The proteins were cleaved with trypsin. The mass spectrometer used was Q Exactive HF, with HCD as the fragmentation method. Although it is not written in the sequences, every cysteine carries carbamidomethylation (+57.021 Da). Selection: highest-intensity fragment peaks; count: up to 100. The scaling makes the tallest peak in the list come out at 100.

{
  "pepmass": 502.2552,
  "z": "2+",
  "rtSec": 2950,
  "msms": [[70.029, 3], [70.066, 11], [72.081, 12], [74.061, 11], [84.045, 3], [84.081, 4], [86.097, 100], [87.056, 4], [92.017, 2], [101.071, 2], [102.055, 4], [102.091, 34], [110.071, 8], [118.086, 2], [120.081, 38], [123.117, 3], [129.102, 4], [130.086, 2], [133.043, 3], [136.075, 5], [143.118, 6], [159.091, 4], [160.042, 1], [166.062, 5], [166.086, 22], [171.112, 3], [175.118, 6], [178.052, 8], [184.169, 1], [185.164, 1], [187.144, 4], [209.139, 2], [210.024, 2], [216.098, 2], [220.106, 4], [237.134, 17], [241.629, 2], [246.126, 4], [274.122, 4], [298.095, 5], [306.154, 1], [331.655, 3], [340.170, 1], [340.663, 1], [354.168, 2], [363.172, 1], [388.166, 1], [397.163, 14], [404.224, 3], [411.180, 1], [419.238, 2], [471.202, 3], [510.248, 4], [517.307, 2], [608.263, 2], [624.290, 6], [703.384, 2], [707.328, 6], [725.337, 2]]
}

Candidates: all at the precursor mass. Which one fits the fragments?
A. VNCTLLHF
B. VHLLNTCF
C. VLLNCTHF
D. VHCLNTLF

D = VHCLNTLF.

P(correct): 98%
Peak identities: 72.08 [immonium V]; 74.06 [immonium T]; 86.10 [immonium L/I]; 87.06 [immonium N]; 110.07 [immonium H]; 120.08 [immonium F]; 133.04 [immonium C(cam)]; 166.09 [y1]; 209.14 [a2]; 216.10 [NT internal]; 237.13 [b2]; 246.13 [CL-CO internal]; 274.12 [CL internal]; 298.10 [HC internal]; 354.17 [b6-H2O++]; 363.17 [b6++]; 388.17 [CLN internal]; 397.16 [b3]; 411.18 [HCL internal]; 510.25 [b4]; 624.29 [b5]; 707.33 [b6-H2O]; 725.34 [b6]